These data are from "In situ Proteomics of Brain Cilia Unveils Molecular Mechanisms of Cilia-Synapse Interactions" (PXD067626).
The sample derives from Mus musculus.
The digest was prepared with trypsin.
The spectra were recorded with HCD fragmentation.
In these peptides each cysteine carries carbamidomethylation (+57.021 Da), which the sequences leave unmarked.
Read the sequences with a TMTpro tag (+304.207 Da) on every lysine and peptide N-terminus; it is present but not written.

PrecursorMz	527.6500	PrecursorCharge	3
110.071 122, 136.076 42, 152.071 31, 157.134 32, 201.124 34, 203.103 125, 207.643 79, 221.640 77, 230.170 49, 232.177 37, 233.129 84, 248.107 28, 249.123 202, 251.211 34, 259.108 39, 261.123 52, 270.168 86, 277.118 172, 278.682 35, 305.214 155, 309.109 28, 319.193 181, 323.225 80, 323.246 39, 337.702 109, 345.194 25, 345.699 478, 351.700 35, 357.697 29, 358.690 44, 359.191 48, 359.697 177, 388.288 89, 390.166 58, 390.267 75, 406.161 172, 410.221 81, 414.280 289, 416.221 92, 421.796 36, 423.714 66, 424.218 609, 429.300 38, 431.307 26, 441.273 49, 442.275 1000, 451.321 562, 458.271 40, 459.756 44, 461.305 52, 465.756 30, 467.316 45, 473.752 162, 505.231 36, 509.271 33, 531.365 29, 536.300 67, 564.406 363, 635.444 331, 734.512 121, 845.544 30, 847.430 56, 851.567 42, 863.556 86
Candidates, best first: {"HP(ox)YEVAIK": 0.55}
Marked peaks:
451.321  y1
564.406  y2
635.444  y3
734.512  y4
863.556  y5
442.275  b1
221.640  b1++
359.697  b3++
847.430  b4
424.218  b4++
473.752  b5++
509.271  b6++
845.544  y5-H2O
414.280  a1
249.123  int. P(ox)Y-CO
277.118  int. P(ox)Y
406.161  int. P(ox)YE
505.231  int. P(ox)YEV
110.071  imm H
136.076  imm Y
305.214  tag ion